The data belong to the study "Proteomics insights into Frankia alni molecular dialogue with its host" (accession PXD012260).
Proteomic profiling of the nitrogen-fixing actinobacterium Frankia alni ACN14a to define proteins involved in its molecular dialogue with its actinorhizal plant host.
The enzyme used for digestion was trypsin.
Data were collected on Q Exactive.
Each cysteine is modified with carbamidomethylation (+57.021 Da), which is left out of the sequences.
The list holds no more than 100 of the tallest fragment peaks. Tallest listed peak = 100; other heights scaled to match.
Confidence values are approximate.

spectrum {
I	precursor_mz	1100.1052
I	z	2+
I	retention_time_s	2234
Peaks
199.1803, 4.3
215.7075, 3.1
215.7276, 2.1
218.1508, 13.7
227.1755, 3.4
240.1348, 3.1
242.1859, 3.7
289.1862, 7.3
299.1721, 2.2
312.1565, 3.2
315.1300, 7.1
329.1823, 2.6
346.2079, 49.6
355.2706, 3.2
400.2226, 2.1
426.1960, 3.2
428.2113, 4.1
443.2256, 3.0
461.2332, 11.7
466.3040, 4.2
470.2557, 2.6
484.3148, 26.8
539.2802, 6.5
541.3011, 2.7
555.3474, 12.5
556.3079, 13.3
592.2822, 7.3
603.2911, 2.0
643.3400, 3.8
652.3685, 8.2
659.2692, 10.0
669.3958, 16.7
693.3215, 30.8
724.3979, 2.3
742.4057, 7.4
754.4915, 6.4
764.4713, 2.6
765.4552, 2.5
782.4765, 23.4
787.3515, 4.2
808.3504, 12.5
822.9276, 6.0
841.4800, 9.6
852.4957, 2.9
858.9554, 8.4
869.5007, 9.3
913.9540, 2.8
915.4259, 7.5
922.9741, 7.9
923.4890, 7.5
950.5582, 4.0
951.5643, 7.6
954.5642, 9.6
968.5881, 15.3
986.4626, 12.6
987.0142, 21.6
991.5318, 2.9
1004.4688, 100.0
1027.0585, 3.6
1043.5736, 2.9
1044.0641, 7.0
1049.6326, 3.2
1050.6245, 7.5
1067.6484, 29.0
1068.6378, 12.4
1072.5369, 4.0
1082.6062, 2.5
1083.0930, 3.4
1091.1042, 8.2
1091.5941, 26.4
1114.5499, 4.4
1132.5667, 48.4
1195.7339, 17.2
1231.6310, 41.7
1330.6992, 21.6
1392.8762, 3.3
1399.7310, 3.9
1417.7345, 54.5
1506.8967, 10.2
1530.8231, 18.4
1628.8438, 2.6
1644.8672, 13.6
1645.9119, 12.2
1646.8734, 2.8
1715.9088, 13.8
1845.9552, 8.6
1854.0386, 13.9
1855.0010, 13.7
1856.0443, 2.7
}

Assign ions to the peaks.
218.1508 is y2; 289.1862 is y3; 346.2079 is y4; 461.2332 is y5; 592.2822 is y6; 693.3215 is y7; 808.3504 is y8; 1004.4688 is y10; 1132.5667 is y11; 1231.6310 is y12; 1330.6992 is y13; 1417.7345 is y14; 1530.8231 is y15; 1644.8672 is y16; 822.9276 is y16²⁺; 1715.9088 is y17; 922.9741 is y18²⁺; 987.0142 is y19²⁺; 1043.5736 is y20²⁺; 227.1755 is b2; 355.2706 is b3; 484.3148 is b4; 555.3474 is b5; 669.3958 is b6; 782.4765 is b7; 869.5007 is b8; 968.5881 is b9; 1067.6484 is b10; 1195.7339 is b11; 1506.8967 is b14; 1854.0386 is b17; 991.5318 is b19²⁺; 1027.0585 is b20²⁺; 329.1823 is y4-NH3; 443.2256 is y5-H2O; 986.4626 is y10-H2O; 1114.5499 is y11-H2O; 1399.7310 is y14-H2O; 913.9540 is y18-H2O²⁺; 466.3040 is b4-H2O; 652.3685 is b6-NH3; 764.4713 is b7-H2O; 765.4552 is b7-NH3; 852.4957 is b8-NH3; 950.5582 is b9-H2O; 951.5643 is b9-NH3; 1049.6326 is b10-H2O; 1050.6245 is b10-NH3; 199.1803 is a2; 1091.1042 is prec-H2O²⁺; 1091.5941 is prec-NH3²⁺; 242.1859 is internal LK; 299.1721 is internal ANL; 312.1565 is internal PVD; 315.1300 is internal EAN; 428.2113 is internal EANL; 659.2692 is internal PVDTMD

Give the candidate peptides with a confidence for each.
ILKEANLSVVKPVDTMDGAAK (confident, 99%)

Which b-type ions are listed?
b2, b3, b4, b5, b6, b7, b8, b9, b10, b11, b14, b17, b19 and b20.

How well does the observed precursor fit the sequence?
The calculated value is m/z 1100.1063, and the resulting error is -1.0 ppm.

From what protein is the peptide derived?
Succinate--CoA ligase [ADP-forming] subunit beta (sucC, Q0RRK0), residues 375 to 395.